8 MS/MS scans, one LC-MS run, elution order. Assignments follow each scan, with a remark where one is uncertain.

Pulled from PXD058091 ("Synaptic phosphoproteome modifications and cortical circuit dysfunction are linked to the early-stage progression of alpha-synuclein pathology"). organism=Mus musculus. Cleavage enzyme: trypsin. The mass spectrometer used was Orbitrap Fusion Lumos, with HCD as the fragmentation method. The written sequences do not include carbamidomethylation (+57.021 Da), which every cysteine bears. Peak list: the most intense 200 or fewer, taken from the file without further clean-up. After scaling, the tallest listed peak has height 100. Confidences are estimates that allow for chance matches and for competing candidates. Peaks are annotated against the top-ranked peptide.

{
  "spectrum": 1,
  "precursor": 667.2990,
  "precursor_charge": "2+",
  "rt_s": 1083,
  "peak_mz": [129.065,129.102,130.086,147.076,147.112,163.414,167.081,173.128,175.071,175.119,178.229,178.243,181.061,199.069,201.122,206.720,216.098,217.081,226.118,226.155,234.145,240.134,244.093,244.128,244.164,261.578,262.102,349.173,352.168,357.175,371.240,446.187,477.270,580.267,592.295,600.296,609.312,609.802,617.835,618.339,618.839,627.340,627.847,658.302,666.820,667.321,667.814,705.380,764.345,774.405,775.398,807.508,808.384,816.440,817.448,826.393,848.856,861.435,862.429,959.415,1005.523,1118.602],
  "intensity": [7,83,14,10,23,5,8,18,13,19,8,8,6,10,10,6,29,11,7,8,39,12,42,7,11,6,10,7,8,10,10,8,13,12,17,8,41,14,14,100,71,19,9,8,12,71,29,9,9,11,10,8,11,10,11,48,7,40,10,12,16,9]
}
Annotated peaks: 147.11 = y1 +K; 234.15 = y2 +S; 349.17 = y3 +D; 477.27 = y4 +K; 592.30 = y5 +D; 705.38 = y6 +I; 959.42 = y8 +SS(ph); 580.27 = y10²⁺ +SI; 175.07 = b2 +SS; 262.10 = b3 +S; 129.10 = y1-H2O; 130.09 = y1-NH3; 774.41 = y7-H3PO4; 861.44 = y8-H3PO4; 244.09 = b3-H2O; 357.18 = b4-H2O; 147.08 = a2; 658.30 = precursor-H2O²⁺; 446.19 = DKDS internal
Ranked matches:
1) SSSISS(ph)IDKDSK, 0.85
2) SSSIS(ph)SIDKDSK, 0.15
These differ only in where the modification sits.
Mods: phosphorylation on S6; Precursor mass error: +1.8 ppm; Cleavages seen: 9 of 11; Protein: Syntaxin-binding protein 5-like (Stxbp5l, Q5DQR4); Position in protein: 817-828

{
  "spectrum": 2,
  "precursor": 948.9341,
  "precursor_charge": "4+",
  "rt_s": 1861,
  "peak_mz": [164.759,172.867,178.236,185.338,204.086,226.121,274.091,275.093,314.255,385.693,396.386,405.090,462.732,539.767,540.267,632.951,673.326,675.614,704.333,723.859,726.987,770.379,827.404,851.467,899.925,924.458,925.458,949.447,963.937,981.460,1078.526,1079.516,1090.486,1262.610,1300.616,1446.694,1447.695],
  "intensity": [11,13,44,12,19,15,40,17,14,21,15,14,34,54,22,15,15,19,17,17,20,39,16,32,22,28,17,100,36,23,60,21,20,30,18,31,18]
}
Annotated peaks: 673.33 = y7; 770.38 = y8 +P; 385.69 = y8²⁺; 827.40 = y9 +G; 924.46 = y10 +P; 462.73 = y10²⁺; 981.46 = y11 +G; 1078.53 = y12 +P; 539.77 = y12²⁺; 1262.61 = y14 +PS; 1446.69 = y16 +PS; 723.86 = y16²⁺; 675.61 = b18³⁺; 726.99 = b20³⁺ +PG; 704.33 = b12-H3PO4²⁺; 963.94 = b18-H3PO4²⁺; 540.27 = y12²⁺ 13C; 925.46 = y10 13C; 1447.70 = y16 13C
Ranked matches:
1) RRDSDMAS(ph)HIQQPGGHGNPGPAPSPSPGPGPGPGASER, 0.55
2) RRDS(ph)DMASHIQQPGGHGNPGPAPSPSPGPGPGPGASER, 0.30
These differ only in where the modification sits.
Protein: Asc-type amino acid transporter 1 (Slc7a10, P63115); Position in protein: 2-39

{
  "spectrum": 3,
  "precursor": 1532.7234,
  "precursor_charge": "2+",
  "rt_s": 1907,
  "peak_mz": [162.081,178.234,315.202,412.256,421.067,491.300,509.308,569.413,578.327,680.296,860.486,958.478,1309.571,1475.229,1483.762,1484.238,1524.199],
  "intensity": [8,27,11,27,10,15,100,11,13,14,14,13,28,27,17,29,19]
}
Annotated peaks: 315.20 = y3 +PAK; 412.26 = y4 +P; 509.31 = y5 +P; 958.48 = y9; 680.30 = b6; 1309.57 = b13; 578.33 = y6-H3PO4; 1524.20 = precursor-NH3²⁺
Ranked matches:
1) EHANIDAQSGSQAPNPSTTISPGKS(ph)PPPAK, 0.60

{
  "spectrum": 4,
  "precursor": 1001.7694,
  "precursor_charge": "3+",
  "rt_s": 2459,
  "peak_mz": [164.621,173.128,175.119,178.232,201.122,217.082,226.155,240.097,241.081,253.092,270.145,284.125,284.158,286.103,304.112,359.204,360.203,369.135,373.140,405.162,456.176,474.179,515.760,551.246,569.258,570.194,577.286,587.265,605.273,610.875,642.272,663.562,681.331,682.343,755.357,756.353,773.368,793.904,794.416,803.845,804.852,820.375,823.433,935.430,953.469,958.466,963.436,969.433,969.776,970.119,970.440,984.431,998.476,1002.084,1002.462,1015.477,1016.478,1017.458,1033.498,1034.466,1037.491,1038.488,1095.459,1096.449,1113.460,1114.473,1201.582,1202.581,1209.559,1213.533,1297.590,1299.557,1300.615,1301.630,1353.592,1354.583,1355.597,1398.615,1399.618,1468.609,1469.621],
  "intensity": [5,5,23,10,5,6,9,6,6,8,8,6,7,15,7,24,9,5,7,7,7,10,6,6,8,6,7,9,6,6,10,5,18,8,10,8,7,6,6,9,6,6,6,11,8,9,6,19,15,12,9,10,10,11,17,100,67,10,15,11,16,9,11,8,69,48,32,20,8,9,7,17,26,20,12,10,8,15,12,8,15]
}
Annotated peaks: 175.12 = y1 +R; 1037.49 = y9; 605.27 = y11²⁺ +GD; 1353.59 = y13 +GS; 1468.61 = y14 +D; 1398.62 = b14; 681.33 = b7-H3PO4; 1038.49 = y9 13C; 1399.62 = b14 13C
Ranked matches:
1) T(ph)PEGRASPALGSGHHDGSGDSLEMSSLDR, 0.60
2) TPEGRAS(ph)PALGSGHHDGSGDSLEMSSLDR, 0.30
These differ only in where the modification sits.

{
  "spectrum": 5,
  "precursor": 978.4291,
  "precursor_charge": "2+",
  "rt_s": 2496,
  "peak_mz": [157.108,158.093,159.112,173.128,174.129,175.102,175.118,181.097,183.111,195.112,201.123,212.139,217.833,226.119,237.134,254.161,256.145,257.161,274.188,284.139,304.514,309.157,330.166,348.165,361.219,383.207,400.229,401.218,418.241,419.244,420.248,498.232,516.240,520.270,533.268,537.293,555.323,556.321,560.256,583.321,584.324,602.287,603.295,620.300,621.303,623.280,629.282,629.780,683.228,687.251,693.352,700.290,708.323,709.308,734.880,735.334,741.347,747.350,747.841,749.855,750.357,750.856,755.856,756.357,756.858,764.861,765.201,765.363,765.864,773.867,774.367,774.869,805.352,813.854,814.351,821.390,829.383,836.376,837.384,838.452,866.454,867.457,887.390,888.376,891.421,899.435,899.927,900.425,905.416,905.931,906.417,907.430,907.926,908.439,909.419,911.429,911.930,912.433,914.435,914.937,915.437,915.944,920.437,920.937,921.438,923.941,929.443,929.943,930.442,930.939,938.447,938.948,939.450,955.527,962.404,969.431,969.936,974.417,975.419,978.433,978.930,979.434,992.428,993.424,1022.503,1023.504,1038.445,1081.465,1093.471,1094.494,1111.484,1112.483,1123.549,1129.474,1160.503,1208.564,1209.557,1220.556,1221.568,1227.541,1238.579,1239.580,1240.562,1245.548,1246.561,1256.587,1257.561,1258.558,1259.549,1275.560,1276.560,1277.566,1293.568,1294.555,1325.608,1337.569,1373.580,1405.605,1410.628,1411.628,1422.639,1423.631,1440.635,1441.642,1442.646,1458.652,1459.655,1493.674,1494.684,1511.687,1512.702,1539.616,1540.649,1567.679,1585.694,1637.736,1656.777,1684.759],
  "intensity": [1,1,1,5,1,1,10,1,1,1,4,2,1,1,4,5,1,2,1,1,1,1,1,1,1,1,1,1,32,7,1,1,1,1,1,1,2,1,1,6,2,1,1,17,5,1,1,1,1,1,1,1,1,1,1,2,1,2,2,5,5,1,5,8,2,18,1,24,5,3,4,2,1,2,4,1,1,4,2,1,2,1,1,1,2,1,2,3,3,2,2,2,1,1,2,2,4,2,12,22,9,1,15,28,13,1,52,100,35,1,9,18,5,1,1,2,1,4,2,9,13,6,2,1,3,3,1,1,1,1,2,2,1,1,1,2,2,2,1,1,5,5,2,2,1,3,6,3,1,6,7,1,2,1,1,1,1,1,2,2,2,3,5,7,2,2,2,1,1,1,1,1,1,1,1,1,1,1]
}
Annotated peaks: 175.12 = y1 +R; 274.19 = y2 +V; 361.22 = y3 +S; 418.24 = y4 +G; 533.27 = y5 +D; 620.30 = y6 +S; 735.33 = y7 +D; 836.38 = y8 +T; 813.85 = y14²⁺; 201.12 = b2 +SL; 330.17 = b3 +E; 583.32 = b5 +PR; 866.45 = b7 +PW; 157.11 = y1-H2O; 158.09 = y1-NH3; 257.16 = y2-NH3; 400.23 = y4-H2O; 401.22 = y4-NH3; 516.24 = y5-NH3; 602.29 = y6-H2O; 992.43 = y10-H3PO4; 1275.56 = y12-H3PO4; 764.86 = y14-H3PO4²⁺; 829.38 = y15-H3PO4²⁺; 183.11 = b2-H2O; 1022.50 = b9-H3PO4; 1123.55 = b10-H3PO4; 1238.58 = b11-H3PO4; 1325.61 = b12-H3PO4; 1440.64 = b13-H3PO4; 173.13 = a2; 555.32 = a5; 838.45 = a7; 929.44 = precursor-H3PO4²⁺; 969.43 = precursor-H2O²⁺; 978.43 = precursor²⁺; 383.21 = EPR internal; 537.29 = PRPW internal; 174.13 = a2 13C; 419.24 = y4 13C; 420.25 = y4 13C2; 556.32 = a5 13C; 584.32 = b5 13C; 621.30 = y6 13C; 765.36 = y14-H3PO4²⁺ 13C; 765.86 = y14-H3PO4²⁺ 13C2; 814.35 = y14²⁺ 13C; 837.38 = y8 13C; 867.46 = b7 13C; 929.94 = precursor-H3PO4²⁺ 13C; 930.44 = precursor-H3PO4²⁺ 13C2; 930.94 = precursor-H3PO4²⁺ 13C3; 969.94 = precursor-H2O²⁺ 13C; 978.93 = precursor²⁺ 13C; 979.43 = precursor²⁺ 13C2; 993.42 = y10-H3PO4 13C; 1023.50 = b9-H3PO4 13C; 1239.58 = b11-H3PO4 13C; 1276.56 = y12-H3PO4 13C; 1277.57 = y12-H3PO4 13C2; 1441.64 = b13-H3PO4 13C; 1442.65 = b13-H3PO4 13C2
Ranked matches:
1) SLEPRPWS(ph)STDSDGSVR, 0.50
2) SLEPRPWSS(ph)TDSDGSVR, 0.45
These differ only in where the modification sits.
Protein: R3H domain-containing protein 2 (R3hdm2, Q80TM6); Position in protein: 354-370

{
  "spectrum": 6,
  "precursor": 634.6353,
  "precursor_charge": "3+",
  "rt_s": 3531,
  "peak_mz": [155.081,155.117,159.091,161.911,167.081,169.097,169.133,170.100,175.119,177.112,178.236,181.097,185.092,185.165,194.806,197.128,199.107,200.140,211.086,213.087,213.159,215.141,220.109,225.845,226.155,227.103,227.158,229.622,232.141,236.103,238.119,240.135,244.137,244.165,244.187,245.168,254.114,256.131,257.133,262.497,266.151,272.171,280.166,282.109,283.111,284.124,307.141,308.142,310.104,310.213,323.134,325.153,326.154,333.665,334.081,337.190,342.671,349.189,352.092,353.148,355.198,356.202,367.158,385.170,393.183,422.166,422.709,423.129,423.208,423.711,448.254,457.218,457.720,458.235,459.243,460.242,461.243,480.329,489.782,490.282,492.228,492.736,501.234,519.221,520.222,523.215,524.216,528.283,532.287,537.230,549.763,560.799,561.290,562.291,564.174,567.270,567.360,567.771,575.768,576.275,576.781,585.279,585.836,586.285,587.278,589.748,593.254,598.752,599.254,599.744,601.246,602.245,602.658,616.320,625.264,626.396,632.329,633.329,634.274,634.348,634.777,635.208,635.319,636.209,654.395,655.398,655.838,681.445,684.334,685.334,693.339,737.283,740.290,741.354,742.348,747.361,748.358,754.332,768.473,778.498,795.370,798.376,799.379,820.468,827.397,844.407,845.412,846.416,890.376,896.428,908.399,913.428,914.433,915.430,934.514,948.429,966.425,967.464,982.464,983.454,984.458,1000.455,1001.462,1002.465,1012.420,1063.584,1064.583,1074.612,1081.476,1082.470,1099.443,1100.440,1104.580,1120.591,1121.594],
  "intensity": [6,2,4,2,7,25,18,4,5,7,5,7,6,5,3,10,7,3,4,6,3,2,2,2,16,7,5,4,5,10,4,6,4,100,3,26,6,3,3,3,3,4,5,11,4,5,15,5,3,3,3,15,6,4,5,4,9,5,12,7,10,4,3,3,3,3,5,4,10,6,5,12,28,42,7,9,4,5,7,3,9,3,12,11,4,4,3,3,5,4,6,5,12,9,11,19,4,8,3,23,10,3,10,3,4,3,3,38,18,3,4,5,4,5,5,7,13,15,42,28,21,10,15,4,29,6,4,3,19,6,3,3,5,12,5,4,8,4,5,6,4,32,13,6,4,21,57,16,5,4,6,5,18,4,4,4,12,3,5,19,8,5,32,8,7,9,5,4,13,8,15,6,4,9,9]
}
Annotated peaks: 175.12 = y1 +R; 232.14 = y2 +G; 181.10 = y3²⁺ +E; 458.24 = y4 +P; 229.62 = y4²⁺; 587.28 = y5 +E; 684.33 = y6 +P; 342.67 = y6²⁺; 741.35 = y7 +G; 798.38 = y8 +G; 480.33 = b4; 567.36 = b5 +S; 654.40 = b6 +S; 333.67 = y6-H2O²⁺; 575.77 = y11-H3PO4²⁺; 820.47 = b8-H3PO4; 1063.58 = b10-H3PO4; 532.29 = b10-H3PO4²⁺; 1120.59 = b11-H3PO4; 560.80 = b11-H3PO4²⁺; 626.40 = a6; 159.09 = imm(W); 459.24 = y4 13C; 655.40 = b6 13C; 685.33 = y6 13C; 799.38 = y8 13C; 1064.58 = b10-H3PO4 13C; 1121.59 = b11-H3PO4 13C
Ranked matches:
1) RPLLSSPS(ph)WGGPEPEGR, 0.85
2) RPLLSS(ph)PSWGGPEPEGR, 0.05
These differ only in where the modification sits.
Mods: phosphorylation on S8; Precursor mass error: +0.4 ppm; Cleavages seen: 11 of 16; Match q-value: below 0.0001; Protein: Arf-GAP with GTPase, ANK repeat and PH domain-containing protein 2 (Agap2, Q3UHD9); Position in protein: 142-158

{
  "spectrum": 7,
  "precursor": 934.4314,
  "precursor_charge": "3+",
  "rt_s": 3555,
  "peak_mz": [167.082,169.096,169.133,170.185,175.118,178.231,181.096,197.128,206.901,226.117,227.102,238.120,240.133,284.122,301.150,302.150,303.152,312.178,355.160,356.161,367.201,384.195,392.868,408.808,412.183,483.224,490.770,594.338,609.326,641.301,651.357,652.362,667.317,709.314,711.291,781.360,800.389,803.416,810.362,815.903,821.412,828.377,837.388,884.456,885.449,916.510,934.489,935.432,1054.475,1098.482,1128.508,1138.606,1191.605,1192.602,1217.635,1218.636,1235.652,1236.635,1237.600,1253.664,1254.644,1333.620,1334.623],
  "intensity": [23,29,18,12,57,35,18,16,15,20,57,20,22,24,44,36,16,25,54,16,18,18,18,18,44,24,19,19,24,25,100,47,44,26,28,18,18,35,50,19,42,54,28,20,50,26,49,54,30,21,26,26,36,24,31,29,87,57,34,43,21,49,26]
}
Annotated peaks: 175.12 = y1 +R; 312.18 = y2 +H; 651.36 = y5 +PEL; 1333.62 = y11; 667.32 = y11²⁺; 197.13 = b2 +VP; 828.38 = b9; 1054.48 = b11 +PE; 1138.61 = y10-H3PO4; 1235.65 = y11-H3PO4; 837.39 = y15-NH3²⁺; 709.31 = b8-H2O; 810.36 = b9-H2O; 169.13 = a2; 284.12 = PEG internal; 302.15 = PGF internal; 355.16 = PAEG internal; 412.18 = PEGQ internal; 303.15 = PGF internal 13C; 356.16 = PAEG internal 13C; 652.36 = y5 13C; 1334.62 = y11 13C
Ranked matches:
1) VPAEGSEGTPEGQAGTPGFLTS(ph)PELHR, 0.85
2) VPAEGSEGTPEGQAGTPGFLT(ph)SPELHR, 0.05
These differ only in where the modification sits.
Mods: phosphorylation on S22; Precursor mass error: +0.7 ppm; Cleavages seen: 7 of 26; Protein: Ectopic P granules protein 5 homolog (Epg5, Q80TA9); Position in protein: 1365-1391

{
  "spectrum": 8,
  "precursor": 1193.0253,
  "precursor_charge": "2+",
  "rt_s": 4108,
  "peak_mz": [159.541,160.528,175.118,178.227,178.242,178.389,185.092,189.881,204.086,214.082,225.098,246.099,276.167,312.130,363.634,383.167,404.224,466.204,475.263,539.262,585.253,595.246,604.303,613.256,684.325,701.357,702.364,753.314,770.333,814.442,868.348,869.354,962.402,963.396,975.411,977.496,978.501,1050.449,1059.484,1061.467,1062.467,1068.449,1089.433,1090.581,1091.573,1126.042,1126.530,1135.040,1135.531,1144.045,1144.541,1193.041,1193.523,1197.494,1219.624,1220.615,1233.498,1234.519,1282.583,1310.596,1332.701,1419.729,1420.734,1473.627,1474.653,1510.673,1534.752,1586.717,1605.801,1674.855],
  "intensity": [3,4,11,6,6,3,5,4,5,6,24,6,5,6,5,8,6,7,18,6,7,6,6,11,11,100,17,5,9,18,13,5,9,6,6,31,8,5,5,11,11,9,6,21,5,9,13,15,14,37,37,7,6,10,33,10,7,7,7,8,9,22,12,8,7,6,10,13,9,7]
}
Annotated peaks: 175.12 = y1 +R; 276.17 = y2 +T; 404.22 = y3 +Q; 475.26 = y4 +A; 604.30 = y5 +E; 701.36 = y6 +P; 814.44 = y7 +I; 977.50 = y8 +Y; 1090.58 = y9 +I; 1219.62 = y10 +E; 1332.70 = y11 +I; 1419.73 = y12 +S; 1534.75 = y13 +D; 1605.80 = y14 +A; 225.10 = b2 +HS; 312.13 = b3 +S; 383.17 = b4 +A; 613.26 = b6 +TE; 684.33 = y6-NH3; 1674.86 = y15-H3PO4; 466.20 = b5-H2O; 595.25 = b6-H2O; 753.31 = b8-H3PO4; 868.35 = b9-H3PO4; 1068.45 = b11-H3PO4; 1197.49 = b12-H3PO4; 1310.60 = b13-H3PO4; 1473.63 = b14-H3PO4; 1586.72 = b15-H3PO4; 1144.05 = precursor-H3PO4²⁺; 702.36 = y6 13C; 869.35 = b9-H3PO4 13C; 978.50 = y8 13C; 1144.54 = precursor-H3PO4²⁺ 13C; 1420.73 = y12 13C
Ranked matches:
1) HSSATES(ph)ADSIEIYIPEAQTR, 0.85
2) HSSAT(ph)ESADSIEIYIPEAQTR, 0.05
These differ only in where the modification sits.
Mods: phosphorylation on S7; Precursor mass error: -7.2 ppm; Cleavages seen: 18 of 20; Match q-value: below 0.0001; Protein: Disks large-associated protein 3 (Dlgap3, Q6PFD5); Position in protein: 956-976